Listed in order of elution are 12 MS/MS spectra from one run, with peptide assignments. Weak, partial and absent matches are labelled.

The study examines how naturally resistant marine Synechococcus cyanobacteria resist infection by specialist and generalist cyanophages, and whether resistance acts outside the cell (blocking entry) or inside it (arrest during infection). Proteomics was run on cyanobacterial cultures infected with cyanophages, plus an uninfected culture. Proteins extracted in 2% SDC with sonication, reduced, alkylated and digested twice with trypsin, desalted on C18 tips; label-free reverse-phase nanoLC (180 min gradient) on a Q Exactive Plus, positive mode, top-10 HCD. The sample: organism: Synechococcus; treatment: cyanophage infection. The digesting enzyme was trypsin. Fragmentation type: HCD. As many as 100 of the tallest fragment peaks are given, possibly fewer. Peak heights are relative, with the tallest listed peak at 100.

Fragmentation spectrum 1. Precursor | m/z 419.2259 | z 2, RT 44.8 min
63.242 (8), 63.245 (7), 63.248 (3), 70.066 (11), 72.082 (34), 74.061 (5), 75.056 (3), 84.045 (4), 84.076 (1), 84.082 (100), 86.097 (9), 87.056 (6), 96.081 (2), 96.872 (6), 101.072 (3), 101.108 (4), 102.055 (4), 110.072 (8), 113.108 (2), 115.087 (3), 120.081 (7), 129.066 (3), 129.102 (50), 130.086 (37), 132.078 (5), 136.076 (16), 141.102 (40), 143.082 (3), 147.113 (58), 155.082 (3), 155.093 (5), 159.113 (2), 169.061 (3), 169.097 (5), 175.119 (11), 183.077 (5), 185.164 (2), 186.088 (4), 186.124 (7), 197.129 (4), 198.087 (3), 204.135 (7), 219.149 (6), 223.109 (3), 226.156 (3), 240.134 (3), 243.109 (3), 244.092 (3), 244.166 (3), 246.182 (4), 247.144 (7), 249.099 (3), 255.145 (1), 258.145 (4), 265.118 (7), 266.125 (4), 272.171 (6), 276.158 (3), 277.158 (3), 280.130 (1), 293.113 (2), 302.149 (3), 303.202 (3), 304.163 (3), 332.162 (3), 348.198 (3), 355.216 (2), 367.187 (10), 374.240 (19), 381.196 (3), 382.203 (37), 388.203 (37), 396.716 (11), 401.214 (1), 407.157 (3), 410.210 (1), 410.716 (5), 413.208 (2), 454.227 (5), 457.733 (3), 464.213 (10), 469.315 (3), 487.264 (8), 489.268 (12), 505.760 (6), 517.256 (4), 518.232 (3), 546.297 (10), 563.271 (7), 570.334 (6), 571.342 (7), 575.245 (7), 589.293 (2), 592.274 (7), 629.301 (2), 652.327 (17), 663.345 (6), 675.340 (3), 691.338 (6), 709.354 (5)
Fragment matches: 72.082: imm. V, 84.082: imm. K-NH3, 101.108: imm. K, 129.102: y1-H2O, 130.086: y1-NH3, 136.076: imm. Y, 147.113: y1, 186.124: b1, 244.092: internal DAG, 246.182: y2, 303.202: y3, 332.162: b2-NH3, 374.240: y4, 407.157: internal YDAG, 410.716: parent-NH3++, 464.213: b3, 489.268: y5, 575.245: b5-NH3, 592.274: b5, 652.327: y6, 663.345: a6, 691.338: b6
Candidate: (+57.02)-KYDAGVK (0.45) or K(+57.02)YDAGVK (0.30)

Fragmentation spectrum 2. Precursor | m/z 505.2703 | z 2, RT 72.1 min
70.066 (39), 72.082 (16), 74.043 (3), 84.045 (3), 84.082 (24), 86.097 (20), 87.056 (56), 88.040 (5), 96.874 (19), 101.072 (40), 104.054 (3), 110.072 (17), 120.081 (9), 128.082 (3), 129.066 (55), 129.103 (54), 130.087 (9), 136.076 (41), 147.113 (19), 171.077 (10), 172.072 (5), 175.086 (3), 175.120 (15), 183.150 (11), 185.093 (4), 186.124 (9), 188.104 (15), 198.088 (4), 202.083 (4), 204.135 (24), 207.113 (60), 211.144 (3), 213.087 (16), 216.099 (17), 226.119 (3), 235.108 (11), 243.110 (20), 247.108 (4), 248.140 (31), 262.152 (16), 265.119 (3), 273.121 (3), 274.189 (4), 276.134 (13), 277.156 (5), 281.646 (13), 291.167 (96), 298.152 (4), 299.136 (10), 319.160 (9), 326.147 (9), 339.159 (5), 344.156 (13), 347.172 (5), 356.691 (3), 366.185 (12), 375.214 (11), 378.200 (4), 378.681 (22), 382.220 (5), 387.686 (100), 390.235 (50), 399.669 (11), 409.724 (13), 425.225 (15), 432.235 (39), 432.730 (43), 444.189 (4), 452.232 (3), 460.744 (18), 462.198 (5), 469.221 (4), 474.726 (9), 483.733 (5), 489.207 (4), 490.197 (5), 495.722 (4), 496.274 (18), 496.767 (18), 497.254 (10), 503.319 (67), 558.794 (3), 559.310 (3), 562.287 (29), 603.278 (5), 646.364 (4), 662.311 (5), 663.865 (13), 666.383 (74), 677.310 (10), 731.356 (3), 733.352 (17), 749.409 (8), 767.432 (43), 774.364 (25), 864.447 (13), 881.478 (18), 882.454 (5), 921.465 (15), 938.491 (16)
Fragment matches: 72.082: imm. V, 84.082: imm. K-NH3, 86.097: imm. L/I, 87.056: imm. N, 101.072: a2, 129.066: b2, 129.103: y1-H2O, 130.087: y1-NH3, 136.076: imm. Y, 147.113: y1, 172.072: internal GN, 186.124: y2-H2O, 188.104: internal NT-CO, 198.088: internal NT-H2O, 204.135: y2, 216.099: internal NT, 243.110: b3, 247.108: internal TY-H2O, 265.119: internal TY, 273.121: internal GNT, 277.156: internal YL, 291.167: y3, 326.147: b4-H2O, 344.156: b4, 375.214: y7-H2O++, 378.200: internal TYL, 390.235: y4, 432.235: y8-H2O++, 432.730: y8-NH3++, 460.744: y9-H2O++, 489.207: b5-H2O, 490.197: b5-NH3, 503.319: y5, 603.278: b6-NH3, 666.383: y6, 767.432: y7, 864.447: y8-NH3, 881.478: y8, 921.465: y9-NH3, 938.491: y9
Candidate: AGNTYLVSGK (0.99)
Chemical formula: C44H72N12O15

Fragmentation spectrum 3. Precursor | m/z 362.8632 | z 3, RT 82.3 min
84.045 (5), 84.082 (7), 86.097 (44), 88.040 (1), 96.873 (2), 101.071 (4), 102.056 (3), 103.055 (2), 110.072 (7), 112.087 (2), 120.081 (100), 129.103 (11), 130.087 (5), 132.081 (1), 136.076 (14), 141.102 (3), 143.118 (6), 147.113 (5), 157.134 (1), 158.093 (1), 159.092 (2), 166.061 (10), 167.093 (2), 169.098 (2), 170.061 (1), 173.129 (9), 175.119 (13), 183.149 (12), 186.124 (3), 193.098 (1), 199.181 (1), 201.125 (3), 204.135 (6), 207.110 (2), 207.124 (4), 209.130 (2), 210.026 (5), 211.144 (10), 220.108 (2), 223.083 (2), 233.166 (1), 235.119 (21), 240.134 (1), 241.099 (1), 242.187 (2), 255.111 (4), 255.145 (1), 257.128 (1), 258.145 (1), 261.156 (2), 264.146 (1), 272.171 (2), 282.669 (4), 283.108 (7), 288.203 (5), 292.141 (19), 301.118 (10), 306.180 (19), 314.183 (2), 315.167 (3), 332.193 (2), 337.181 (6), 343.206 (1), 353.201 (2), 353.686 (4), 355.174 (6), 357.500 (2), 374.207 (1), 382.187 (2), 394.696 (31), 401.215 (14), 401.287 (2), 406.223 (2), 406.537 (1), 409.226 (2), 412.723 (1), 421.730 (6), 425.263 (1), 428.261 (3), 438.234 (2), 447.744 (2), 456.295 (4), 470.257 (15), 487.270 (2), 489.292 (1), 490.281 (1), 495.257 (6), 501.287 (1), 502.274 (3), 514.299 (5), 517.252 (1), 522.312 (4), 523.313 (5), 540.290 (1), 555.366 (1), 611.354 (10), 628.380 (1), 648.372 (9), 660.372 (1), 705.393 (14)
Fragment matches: -
Candidate: no peptide assigned

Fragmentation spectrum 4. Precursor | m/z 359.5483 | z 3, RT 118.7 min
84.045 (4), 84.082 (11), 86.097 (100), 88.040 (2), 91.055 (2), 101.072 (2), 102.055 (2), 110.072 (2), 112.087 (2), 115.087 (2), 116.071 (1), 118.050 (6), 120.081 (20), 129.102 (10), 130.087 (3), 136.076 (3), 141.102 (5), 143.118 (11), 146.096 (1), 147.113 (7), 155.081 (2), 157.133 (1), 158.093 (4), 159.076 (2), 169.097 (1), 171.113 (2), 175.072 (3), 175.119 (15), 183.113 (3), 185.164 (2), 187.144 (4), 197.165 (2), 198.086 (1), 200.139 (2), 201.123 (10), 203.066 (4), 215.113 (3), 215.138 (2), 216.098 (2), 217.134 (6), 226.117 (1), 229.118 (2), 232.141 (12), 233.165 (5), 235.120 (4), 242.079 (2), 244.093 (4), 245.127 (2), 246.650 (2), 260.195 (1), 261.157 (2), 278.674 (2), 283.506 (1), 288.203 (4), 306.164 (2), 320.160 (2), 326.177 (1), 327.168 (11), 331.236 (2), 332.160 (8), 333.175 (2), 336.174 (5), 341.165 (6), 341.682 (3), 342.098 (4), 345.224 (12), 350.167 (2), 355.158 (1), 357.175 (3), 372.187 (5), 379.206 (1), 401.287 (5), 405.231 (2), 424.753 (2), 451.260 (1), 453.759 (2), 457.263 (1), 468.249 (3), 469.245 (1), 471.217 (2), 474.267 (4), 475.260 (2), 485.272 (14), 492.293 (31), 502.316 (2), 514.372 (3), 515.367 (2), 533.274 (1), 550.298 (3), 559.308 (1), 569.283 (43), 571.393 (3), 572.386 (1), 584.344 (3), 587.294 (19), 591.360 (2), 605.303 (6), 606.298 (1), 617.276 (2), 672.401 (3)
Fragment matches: -
Candidate: no confident match

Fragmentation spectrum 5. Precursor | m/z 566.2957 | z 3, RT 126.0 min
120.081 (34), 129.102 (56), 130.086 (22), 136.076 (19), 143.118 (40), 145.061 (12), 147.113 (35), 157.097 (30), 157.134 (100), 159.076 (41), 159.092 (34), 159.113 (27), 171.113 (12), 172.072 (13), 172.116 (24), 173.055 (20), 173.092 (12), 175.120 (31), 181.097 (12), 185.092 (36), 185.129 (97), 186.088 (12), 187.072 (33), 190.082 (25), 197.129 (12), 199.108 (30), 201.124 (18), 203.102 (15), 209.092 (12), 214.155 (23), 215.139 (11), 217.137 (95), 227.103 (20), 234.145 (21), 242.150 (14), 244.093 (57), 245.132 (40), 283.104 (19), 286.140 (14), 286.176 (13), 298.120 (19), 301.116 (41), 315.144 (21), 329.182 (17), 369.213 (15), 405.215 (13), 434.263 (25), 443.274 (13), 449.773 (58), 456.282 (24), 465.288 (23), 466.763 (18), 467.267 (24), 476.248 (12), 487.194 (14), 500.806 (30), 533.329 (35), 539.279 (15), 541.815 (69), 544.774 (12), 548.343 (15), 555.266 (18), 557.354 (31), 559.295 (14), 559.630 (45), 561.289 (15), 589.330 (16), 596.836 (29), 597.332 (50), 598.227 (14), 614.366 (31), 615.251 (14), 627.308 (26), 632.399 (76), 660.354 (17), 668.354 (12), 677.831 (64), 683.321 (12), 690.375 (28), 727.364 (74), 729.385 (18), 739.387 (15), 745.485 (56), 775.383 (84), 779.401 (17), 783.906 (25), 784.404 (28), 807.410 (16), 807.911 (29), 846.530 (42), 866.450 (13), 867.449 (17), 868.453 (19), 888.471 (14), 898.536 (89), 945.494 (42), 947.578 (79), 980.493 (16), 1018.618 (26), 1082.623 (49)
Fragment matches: 129.102: y1-H2O, 130.086: y1-NH3, 145.061: a2, 147.113: y1, 159.092: imm. W, 173.055: b2, 283.104: b3-H2O, 301.116: b3, 449.773: y8++, 487.194: b4, 541.815: y10++, 596.836: y11-H2O++, 597.332: y11-NH3++, 598.227: b5-NH3, 615.251: b5, 690.375: y12-NH3++, 898.536: y8, 1082.623: y10
Candidate: N(+0.98)GQWQPSPGNELLKK (0.70)

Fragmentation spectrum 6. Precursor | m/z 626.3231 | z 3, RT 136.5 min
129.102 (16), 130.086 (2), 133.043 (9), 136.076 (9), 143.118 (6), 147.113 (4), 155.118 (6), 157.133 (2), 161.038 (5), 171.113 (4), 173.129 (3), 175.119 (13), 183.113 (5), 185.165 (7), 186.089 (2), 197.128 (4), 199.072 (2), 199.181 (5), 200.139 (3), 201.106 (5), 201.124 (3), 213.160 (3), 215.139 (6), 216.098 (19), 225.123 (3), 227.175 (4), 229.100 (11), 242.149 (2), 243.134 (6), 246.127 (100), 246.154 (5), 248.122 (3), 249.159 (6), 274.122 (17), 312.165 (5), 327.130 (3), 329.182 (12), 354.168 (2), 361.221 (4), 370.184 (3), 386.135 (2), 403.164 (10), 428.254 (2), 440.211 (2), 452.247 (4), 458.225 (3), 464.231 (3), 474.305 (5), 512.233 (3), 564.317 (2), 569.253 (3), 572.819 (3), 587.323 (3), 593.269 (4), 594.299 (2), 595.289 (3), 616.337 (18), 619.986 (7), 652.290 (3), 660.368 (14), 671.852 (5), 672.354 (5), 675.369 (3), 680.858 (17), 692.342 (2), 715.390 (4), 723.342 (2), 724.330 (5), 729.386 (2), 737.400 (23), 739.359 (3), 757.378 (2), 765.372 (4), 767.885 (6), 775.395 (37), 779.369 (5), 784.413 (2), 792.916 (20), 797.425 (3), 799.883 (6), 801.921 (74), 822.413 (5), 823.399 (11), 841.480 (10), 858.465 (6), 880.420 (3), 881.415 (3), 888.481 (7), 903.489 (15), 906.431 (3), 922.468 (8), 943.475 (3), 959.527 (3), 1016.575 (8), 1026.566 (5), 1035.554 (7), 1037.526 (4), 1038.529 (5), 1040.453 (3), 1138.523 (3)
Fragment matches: 133.043: a1, 173.129: internal IS-CO, 175.119: y1, 183.113: internal IS-H2O, 201.124: internal IS, 215.139: internal IE-CO, 216.098: internal SQ, 225.123: internal IE-H2O, 242.149: internal QL, 243.134: internal IE, 246.127: a2, 274.122: b2, 329.182: internal SQL, 361.221: y3, 403.164: b3, 452.247: y8++, 458.225: internal LESQ, 474.305: y4, 572.819: y10++, 616.337: y11++, 619.986: parent-H2O+++, 660.368: y6, 671.852: y12-H2O++, 672.354: y12-H2O++ iso1, 680.858: y12++, 737.400: y13++, 757.378: y7-H2O, 775.395: y7, 792.916: y14-H2O++, 801.921: y14++, 858.465: y15++, 903.489: y8, 1016.575: y9
Candidate: C(+57.02)IELESQLKN(+0.98)GEISVR selected as M+1 (0.50)

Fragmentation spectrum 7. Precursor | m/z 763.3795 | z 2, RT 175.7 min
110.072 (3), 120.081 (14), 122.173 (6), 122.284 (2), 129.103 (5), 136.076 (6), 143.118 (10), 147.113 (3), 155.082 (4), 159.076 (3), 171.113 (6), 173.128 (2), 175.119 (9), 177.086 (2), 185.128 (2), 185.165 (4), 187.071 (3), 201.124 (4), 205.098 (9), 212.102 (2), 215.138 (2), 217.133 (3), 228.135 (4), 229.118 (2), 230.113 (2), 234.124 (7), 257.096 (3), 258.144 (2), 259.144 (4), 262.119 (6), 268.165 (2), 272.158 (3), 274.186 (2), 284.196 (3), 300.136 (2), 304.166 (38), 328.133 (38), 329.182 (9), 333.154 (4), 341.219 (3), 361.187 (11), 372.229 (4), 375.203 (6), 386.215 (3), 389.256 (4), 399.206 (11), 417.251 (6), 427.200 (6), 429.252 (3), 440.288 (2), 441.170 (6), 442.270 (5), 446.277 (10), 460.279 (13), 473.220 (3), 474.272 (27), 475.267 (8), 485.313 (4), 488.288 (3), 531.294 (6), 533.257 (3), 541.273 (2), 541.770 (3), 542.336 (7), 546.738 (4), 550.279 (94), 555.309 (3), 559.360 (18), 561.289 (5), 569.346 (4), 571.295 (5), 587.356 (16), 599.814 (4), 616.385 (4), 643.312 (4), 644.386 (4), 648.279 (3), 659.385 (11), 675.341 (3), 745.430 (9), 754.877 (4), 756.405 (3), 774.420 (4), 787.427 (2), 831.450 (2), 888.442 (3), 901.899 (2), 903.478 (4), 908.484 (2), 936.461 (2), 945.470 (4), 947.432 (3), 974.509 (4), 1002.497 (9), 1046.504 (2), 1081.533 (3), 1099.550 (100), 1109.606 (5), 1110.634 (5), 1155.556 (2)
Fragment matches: 143.118: internal AV-CO, 155.082: internal PG, 159.076: internal DA-CO, 171.113: internal AV, 173.128: internal LS-CO, 175.119: y1, 185.128: internal IA, 187.071: internal DA, 201.124: internal LS, 212.102: internal PGG, 257.096: b2, 268.165: internal AVP, 272.158: internal ALS, 274.186: y2, 284.196: internal IAV, 300.136: a3, 328.133: b3, 399.206: a4, 427.200: b4, 441.170: internal PGGND, 475.267: y4, 541.273: y11-H2O++, 541.770: y11-NH3++, 550.279: y11++, 599.814: y12++, 659.385: y6, 756.405: y7-H2O, 774.420: y7, 945.470: y9, 1002.497: y10, 1081.533: y11-H2O, 1099.550: y11
Candidate: C(+39.99)IAVPGGNDALSNVR (0.75)

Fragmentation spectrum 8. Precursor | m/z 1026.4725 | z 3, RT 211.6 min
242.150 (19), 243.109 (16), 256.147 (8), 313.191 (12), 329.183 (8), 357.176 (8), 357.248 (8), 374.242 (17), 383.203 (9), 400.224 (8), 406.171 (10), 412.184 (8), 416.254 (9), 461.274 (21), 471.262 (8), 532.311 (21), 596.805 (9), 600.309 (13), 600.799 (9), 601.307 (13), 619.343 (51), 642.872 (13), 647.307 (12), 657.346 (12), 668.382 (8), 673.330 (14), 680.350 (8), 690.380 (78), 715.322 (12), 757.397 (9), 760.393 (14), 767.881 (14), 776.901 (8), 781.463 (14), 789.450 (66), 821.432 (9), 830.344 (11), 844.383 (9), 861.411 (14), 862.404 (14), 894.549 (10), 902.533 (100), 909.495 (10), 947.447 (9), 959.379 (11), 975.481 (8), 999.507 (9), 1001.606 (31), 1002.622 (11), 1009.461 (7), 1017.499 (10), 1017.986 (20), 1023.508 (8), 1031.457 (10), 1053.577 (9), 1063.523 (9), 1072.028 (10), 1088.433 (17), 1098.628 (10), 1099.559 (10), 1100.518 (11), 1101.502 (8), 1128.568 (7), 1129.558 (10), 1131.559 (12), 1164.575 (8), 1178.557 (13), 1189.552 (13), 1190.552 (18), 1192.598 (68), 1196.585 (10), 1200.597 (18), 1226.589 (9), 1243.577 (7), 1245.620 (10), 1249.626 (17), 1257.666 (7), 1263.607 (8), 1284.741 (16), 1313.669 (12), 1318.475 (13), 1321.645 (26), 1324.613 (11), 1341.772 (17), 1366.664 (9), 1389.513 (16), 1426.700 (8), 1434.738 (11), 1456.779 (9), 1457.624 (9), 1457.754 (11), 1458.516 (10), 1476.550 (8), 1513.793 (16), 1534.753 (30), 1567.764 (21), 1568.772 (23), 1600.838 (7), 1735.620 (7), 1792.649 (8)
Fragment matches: 313.191: b3, 329.183: internal VASA, 374.242: y4, 400.224: b4, 461.274: y5, 471.262: b5, 532.311: y6, 600.309: b6, 619.343: y7, 642.872: y13++, 690.380: y8, 715.322: b7, 757.397: y16++, 789.450: y9, 830.344: b8, 902.533: y10, 959.379: b9, 1001.606: y11, 1088.433: b10, 1284.741: y13, 1318.475: b12, 1341.772: y14, 1389.513: b13, 1456.779: y15, 1476.550: b14, 1513.793: y16, 1600.838: y17, 1735.620: b17, 1792.649: b18
Candidate: IAQSAEDDEEDDASSGDGPWVLVASASGLGK selected as M+1 (0.99)
Chemical formula: C128H198N34O54

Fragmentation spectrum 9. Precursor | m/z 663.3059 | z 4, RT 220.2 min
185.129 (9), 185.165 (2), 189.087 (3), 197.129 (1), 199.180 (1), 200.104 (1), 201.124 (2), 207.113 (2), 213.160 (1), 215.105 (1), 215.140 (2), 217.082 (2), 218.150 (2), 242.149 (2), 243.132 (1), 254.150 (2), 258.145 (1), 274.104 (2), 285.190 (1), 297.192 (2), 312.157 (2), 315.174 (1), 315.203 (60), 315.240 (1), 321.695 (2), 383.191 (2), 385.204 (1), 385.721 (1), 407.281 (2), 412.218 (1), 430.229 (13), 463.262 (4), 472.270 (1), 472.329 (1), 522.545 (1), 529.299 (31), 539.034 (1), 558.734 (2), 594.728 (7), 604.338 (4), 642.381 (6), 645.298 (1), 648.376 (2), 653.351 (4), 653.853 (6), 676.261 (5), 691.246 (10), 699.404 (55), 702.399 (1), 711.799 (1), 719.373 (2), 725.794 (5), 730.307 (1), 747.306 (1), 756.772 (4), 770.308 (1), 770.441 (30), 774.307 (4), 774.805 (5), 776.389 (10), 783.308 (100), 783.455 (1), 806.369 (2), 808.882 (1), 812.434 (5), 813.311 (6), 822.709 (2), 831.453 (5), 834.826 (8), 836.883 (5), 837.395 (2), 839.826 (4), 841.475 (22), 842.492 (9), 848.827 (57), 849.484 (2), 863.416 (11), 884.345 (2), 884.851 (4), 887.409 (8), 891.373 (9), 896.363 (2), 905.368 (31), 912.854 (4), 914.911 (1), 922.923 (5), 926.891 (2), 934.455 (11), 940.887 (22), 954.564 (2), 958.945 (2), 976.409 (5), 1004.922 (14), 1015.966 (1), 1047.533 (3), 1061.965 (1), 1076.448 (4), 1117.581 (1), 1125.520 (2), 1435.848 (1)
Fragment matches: 185.129: b2, 200.104: internal AAG, 201.124: y2-NH3, 218.150: y2, 242.149: internal AGI, 254.150: b3-H2O, 274.104: internal SEG, 297.192: y3-H2O, 312.157: internal VDP, 315.203: y3, 321.695: y6++, 383.191: b4-H2O, 385.721: y8++, 412.218: y4-H2O, 430.229: y4, 529.299: y5, 642.381: y6, 699.404: y7, 770.441: y8, 806.369: b8, 836.883: y16++, 841.475: y9, 887.409: y17++, 922.923: y18++, 954.564: y10
Candidate: AISEGYNAATGDYVDMLAAGIVDPAK with a calcium ion in place of two protons (+37.947 Da) (unlocalised) (0.90)

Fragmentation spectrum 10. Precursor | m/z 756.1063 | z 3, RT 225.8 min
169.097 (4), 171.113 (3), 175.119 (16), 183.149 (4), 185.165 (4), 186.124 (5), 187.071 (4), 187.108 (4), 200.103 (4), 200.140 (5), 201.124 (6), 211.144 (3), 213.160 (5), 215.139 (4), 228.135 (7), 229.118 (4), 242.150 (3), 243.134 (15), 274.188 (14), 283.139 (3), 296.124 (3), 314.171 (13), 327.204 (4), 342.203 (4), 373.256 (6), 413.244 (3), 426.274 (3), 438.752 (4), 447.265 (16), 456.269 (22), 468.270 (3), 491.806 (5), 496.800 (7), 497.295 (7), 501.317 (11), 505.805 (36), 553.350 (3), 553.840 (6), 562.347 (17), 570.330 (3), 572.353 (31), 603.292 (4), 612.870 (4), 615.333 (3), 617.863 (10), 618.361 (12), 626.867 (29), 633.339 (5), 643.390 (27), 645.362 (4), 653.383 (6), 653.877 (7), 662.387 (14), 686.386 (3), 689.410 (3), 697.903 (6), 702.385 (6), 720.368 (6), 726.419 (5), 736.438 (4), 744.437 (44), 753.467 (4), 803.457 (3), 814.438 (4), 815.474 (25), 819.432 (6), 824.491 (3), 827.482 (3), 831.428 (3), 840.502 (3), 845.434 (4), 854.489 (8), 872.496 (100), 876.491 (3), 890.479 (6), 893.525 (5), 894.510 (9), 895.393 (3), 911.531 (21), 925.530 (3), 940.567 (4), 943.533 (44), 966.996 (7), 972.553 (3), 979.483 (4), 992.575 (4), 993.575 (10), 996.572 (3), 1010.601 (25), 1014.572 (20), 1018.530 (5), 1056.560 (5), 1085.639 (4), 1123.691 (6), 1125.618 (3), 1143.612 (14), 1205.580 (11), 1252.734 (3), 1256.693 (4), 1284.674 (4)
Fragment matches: 171.113: internal AV, 175.119: y1, 185.165: internal VL-CO, 200.103: internal AQ, 200.140: a2, 201.124: internal LS, 213.160: internal VL, 215.139: internal LE-CO, 228.135: b2, 243.134: internal LE, 274.188: y2, 314.171: internal LEA, 327.204: internal QVV, 342.203: internal VLE, 373.256: y3, 447.265: b8-H2O++, 456.269: b8++, 496.800: b9-H2O++, 497.295: b9-NH3++, 501.317: y4, 505.805: b9++, 562.347: b10++, 572.353: y5, 617.863: b11-H2O++, 618.361: b11-H2O++ iso1, 626.867: b11++, 643.390: y6, 653.383: b12-H2O++, 653.877: b12-NH3++, 662.387: b12++, 697.903: b13++, 726.419: b14++, 736.438: b6-NH3, 744.437: y7, 753.467: b6, 803.457: b16-H2O++, 815.474: y8, 840.502: b7, 854.489: y9-H2O, 872.496: y9, 893.525: b8-H2O, 894.510: b8-NH3, 911.531: b8, 925.530: y10-H2O, 943.533: y10, 993.575: b9-NH3, 1010.601: b9, 1014.572: y11, 1123.691: b10, 1143.612: y12, 1252.734: b11, 1256.693: y13
Candidate: QVLK(+57.02)NLSAVLEAAGATAAQVVR (0.70)

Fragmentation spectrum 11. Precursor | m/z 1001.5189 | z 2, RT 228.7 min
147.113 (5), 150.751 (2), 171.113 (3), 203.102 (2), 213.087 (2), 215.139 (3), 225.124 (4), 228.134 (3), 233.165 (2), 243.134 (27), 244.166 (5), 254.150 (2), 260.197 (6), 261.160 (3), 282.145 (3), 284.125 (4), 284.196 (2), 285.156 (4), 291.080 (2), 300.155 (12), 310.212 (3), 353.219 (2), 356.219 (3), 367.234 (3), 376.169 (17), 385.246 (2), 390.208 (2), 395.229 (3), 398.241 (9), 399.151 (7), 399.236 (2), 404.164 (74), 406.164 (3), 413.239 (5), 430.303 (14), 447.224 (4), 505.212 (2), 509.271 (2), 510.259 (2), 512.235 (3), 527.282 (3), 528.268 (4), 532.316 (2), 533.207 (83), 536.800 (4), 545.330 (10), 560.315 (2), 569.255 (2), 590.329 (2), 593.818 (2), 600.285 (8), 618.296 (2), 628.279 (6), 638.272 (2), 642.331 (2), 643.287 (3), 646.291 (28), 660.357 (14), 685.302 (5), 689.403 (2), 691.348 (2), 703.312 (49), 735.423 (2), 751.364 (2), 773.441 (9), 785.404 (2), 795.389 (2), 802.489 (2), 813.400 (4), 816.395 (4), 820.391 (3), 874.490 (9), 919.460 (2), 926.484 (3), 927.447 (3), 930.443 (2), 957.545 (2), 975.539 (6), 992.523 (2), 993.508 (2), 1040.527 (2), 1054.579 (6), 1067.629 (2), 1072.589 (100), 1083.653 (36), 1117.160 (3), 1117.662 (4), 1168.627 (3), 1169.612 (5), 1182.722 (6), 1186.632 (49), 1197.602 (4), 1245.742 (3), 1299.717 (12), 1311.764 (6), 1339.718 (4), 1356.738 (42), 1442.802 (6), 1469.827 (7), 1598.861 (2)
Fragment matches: 147.113: y1, 171.113: internal LG, 203.102: internal TT, 215.139: internal TL, 225.124: internal IE-H2O, 228.134: internal LN, 233.165: internal FI-CO, 243.134: internal IE, 260.197: y2, 261.160: internal FI, 282.145: internal ELG-H2O, 284.196: internal LGL, 285.156: internal GLN, 291.080: b2, 300.155: internal ELG, 356.219: internal IEL, 376.169: a3, 398.241: internal LGLN, 404.164: b3, 413.239: internal IELG, 430.303: y4, 505.212: a4, 528.268: internal PTTLD, 533.207: b4, 536.800: y10++, 545.330: y5, 593.818: y11++, 618.296: a5, 628.279: b5-H2O, 646.291: b5, 660.357: y6, 685.302: b6-H2O, 703.312: b6, 773.441: y7, 816.395: b7, 874.490: y8, 930.443: b8, 975.539: y9, 1054.579: y10-H2O, 1072.589: y10, 1168.627: y11-H2O, 1169.612: y11-NH3, 1186.632: y11, 1299.717: y12, 1339.718: y13-NH3, 1356.738: y13, 1469.827: y14, 1598.861: y15
Candidate: C(+39.99)FIELGLNPTTLDDGLLK (0.75)

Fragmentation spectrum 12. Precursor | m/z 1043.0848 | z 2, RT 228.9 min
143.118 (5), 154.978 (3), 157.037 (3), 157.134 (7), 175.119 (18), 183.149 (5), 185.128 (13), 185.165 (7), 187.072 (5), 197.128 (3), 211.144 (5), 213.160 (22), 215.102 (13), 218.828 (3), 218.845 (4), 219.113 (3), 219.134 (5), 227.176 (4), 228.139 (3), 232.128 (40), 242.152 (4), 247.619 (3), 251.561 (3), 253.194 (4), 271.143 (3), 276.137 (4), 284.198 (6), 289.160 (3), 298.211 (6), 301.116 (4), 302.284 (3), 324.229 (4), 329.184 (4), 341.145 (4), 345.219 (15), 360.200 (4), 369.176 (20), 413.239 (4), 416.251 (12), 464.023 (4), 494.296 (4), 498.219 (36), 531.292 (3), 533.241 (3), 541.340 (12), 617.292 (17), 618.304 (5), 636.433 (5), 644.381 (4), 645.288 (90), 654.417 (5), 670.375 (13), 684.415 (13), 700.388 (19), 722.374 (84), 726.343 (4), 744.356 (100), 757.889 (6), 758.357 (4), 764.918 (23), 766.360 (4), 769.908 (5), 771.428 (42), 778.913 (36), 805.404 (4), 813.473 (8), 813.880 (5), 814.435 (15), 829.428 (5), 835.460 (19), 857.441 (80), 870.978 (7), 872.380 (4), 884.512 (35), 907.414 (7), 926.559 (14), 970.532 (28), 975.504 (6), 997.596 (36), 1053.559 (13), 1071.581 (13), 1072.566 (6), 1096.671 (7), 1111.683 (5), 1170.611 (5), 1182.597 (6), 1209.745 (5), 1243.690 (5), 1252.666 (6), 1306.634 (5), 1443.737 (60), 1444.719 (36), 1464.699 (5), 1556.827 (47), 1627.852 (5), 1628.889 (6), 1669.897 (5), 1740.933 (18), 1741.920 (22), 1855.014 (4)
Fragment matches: 157.134: internal LA-CO, 185.128: internal LA, 185.165: internal VL-CO, 197.128: b2, 213.160: internal VL, 215.102: y2-NH3, 227.176: internal LL, 232.128: y2, 284.198: internal AIV, 298.211: internal ILA, 345.219: y3, 369.176: b4, 413.239: internal DILA, 416.251: y4, 498.219: b5, 617.292: a6, 645.288: b6, 722.374: b13++, 726.343: b7-H2O, 744.356: b7, 769.908: b14-H2O++, 778.913: b14++, 835.460: b15++, 857.441: b8, 870.978: b16++, 970.532: b9, 1053.559: b10-H2O, 1071.581: b10, 1182.597: b11-H2O, 1443.737: b13, 1556.827: b14, 1669.897: b15, 1740.933: b16
Candidate: (+26.02)-LGGDEFVLLTEKDILAIVN (0.90)